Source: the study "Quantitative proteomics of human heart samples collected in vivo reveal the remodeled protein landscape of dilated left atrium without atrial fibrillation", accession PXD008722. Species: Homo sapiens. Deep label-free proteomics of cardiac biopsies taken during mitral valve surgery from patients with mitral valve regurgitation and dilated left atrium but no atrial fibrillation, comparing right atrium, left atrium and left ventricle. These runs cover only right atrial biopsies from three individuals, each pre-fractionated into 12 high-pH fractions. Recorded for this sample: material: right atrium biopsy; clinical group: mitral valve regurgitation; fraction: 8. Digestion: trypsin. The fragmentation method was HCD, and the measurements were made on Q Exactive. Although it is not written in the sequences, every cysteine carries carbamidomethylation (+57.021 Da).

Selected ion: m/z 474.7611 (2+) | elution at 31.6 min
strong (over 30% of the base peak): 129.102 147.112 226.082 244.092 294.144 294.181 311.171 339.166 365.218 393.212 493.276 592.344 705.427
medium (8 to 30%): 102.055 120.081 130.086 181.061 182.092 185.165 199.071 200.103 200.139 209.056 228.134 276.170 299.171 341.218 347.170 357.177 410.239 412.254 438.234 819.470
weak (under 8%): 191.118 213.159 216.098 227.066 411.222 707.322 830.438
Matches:
* ENLVQAFK, near certain
Elemental formula: C43H69N11O13
Error: +0.0 ppm
Explained intensity: 77%
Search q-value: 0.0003
Taxon: Homo sapiens
Observed mass: 947.508 Da
Ions assigned:
* 102.055 = a1+
* 120.081 = imm(F)
* 129.102 = y1-H2O+
* 130.086 = y1-NH3+
* 147.112 = y1+
* 185.165 = internal LV-CO
* 200.103 = internal QA
* 200.139 = internal NL-CO
* 213.159 = internal LV
* 216.098 = a2+
* 226.082 = b2-H2O+
* 227.066 = b2-NH3+
* 228.134 = internal NL
* 244.092 = b2+
* 276.170 = y2-H2O+
* 294.181 = y2+
* 299.171 = internal VQA
* 339.166 = b3-H2O+
* 341.218 = internal LVQ
* 347.170 = internal QAF
* 357.177 = b3+
* 365.218 = y3+
* 410.239 = y7++
* 412.254 = internal LVQA
* 438.234 = b4-H2O+
* 493.276 = y4+
* 592.344 = y5+
* 705.427 = y6+
* 819.470 = y7+